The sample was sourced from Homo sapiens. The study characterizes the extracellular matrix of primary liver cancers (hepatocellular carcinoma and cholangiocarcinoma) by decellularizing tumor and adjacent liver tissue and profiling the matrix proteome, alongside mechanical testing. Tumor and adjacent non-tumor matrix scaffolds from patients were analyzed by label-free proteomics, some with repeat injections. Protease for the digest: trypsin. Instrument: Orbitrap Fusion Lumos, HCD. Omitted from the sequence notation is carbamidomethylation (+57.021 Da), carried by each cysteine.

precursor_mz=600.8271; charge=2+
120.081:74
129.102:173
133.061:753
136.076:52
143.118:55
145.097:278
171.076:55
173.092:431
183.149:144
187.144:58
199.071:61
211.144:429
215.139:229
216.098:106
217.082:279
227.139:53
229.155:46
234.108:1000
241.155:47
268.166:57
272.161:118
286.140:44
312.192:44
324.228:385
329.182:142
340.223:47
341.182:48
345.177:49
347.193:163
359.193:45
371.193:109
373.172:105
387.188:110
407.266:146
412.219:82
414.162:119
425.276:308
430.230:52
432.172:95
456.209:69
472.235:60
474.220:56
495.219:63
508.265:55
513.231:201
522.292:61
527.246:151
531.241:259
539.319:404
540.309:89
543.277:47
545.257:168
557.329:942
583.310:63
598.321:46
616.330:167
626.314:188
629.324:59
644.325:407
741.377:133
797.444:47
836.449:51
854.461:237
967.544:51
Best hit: TAVDSGIPLLTN [high]
Elemental formula: C52H89N13O19 | Theoretical neutral mass: 1199.6398 Da | Error: -0.1 ppm | Intensity explained: 79% | Backbone bonds with an ion: 10 of 11 | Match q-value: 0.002 | Species: Homo sapiens | Observed mass: 1199.640 Da | Peptide ends: one end was not made by the enzyme
Interpreted peaks:
* 133.061 = y1+
* 145.097 = a2+
* 173.092 = b2+
* 183.149 = internal-IP-CO
* 187.144 = internal-LT-CO
* 211.144 = internal-IP
* 215.139 = internal-LT
* 216.098 = y2-H2O+
* 217.082 = y2-NH3+
* 234.108 = y2+
* 268.166 = internal-GIP
* 272.161 = b3+
* 286.140 = internal-AVD
* 324.228 = internal-IPL
* 329.182 = y3-H2O+
* 347.193 = y3+
* 359.193 = a4+
* 373.172 = internal-AVDS
* 387.188 = b4+
* 425.276 = internal-PLLT
* 456.209 = b5-H2O+
* 474.220 = b5+
* 513.231 = b6-H2O+
* 531.241 = b6+
* 539.319 = y5-H2O+
* 557.329 = y5+
* 616.330 = a7+
* 626.314 = b7-H2O+
* 644.325 = b7+
* 741.377 = b8+
* 797.444 = y8-NH3+
* 836.449 = b9-H2O+
* 854.461 = b9+
* 967.544 = b10+